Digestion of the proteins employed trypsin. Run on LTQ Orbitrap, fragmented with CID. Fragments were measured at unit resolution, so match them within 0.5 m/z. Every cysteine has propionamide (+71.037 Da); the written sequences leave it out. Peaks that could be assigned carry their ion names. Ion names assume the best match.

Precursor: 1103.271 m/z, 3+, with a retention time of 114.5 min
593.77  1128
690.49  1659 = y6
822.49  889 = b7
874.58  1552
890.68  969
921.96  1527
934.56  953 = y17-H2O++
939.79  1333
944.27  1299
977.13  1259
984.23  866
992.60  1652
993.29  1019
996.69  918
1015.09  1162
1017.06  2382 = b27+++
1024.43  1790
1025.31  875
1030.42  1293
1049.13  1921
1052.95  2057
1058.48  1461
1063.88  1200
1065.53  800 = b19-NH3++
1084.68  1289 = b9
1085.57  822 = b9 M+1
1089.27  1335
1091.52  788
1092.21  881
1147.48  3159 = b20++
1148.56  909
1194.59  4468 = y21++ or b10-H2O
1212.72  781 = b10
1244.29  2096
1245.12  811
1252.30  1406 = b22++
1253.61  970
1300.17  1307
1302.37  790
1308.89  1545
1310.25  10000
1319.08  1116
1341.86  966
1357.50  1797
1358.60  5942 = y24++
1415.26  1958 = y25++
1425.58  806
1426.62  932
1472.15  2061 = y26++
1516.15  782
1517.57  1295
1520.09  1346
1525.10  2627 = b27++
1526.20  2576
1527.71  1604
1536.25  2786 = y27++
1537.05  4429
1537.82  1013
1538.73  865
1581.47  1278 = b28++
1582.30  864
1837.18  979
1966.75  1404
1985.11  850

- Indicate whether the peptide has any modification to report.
  No reportable modification.

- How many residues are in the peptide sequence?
  Number of residues: 29.

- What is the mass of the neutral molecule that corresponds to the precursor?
  The value is 3306.791 Da, the product of (m/z − 1.00728) and 3.

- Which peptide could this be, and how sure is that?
  1. HVENITQVYKLPAVVAINRFPLDTEAELK (firm, 99%)

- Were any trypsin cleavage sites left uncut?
  The missed-cleavage count is 2, with no cut after K10 and R19.